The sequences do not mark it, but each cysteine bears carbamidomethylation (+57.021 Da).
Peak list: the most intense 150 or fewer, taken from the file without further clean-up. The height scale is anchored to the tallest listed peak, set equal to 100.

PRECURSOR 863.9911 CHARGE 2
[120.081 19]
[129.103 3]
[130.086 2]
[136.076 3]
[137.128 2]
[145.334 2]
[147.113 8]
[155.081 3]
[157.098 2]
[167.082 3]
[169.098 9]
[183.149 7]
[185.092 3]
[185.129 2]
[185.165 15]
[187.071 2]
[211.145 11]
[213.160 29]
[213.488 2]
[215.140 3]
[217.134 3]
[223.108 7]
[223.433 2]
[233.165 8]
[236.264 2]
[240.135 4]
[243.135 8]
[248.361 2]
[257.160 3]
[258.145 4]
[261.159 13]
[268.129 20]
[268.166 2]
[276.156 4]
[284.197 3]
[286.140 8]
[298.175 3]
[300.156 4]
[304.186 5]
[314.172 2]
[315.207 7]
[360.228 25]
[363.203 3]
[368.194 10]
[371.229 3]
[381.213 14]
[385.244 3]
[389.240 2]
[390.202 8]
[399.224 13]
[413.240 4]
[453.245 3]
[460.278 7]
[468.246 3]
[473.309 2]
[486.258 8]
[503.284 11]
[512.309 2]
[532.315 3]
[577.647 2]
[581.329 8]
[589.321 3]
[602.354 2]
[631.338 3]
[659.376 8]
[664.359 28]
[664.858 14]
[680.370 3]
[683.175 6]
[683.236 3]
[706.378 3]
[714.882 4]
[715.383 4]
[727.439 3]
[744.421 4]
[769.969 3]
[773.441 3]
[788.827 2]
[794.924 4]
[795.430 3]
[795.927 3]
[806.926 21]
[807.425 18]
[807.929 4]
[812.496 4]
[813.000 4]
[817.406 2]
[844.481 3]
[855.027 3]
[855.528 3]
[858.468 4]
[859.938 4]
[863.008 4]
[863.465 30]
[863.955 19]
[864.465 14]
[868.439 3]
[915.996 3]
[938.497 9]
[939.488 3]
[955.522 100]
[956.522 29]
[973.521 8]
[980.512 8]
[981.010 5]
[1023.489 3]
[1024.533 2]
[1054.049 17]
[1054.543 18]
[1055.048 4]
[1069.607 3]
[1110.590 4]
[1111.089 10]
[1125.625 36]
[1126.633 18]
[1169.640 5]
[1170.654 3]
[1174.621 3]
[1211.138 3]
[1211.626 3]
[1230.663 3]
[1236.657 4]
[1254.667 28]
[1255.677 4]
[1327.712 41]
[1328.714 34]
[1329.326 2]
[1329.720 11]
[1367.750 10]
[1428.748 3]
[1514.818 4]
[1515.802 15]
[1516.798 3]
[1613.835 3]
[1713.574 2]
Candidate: VLFLEGLPNLQNLEK
Confidence: 99%
Elemental formula: C80H131N19O23
Theoretical neutral mass: 1725.9665 Da
Error: +0.7 ppm
Share of listed intensity explained: 44%
Cleavages seen: 13 of 14
Organism: Synechocystis sp.
Assignments:
imm(F) 120.081
y_1-H2O 129.103
y_1-NH3 130.086
y_1 147.113
int. LP-CO 183.149
a_2 185.165
int. EG 187.071
int. LP 211.145
b_2 213.160
int. LE-CO 215.140
int. LF-CO 233.165
int. LE 243.135
y_2-H2O 258.145
int. LF 261.159
int. GLP 268.166
y_2 276.156
int. LEG 300.156
b_3 360.228
y_3-H2O 371.229
y_3 389.240
int. FLE 390.202
int. LEGL 413.240
int. PNLQ 453.245
b_4 473.309
y_4-NH3 486.258
y_4 503.284
b_5 602.354
y_5 631.338
b_6 659.376
int. PNLQNL 680.370
y_6 744.421
y_7 858.468
y_8-NH3 938.497
y_8 955.522
y_8 isotope 956.522
y_10 1125.625
y_10 isotope 1126.633
y_11-H2O 1236.657
y_11 1254.667
y_11 isotope 1255.677
y_12 1367.750
y_13 1514.818

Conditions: Organism: Synechocystis sp. PCC 6803 substr. GT-I. The sample: strain: PCC 6803 substrain GT-I; material: cells; medium: BG-11; setting: turbidostat photobioreactor, artificial day-night light regime, 7% CO2. Cleaved with trypsin. MS2 spectra: HCD, acquired on Q Exactive HF.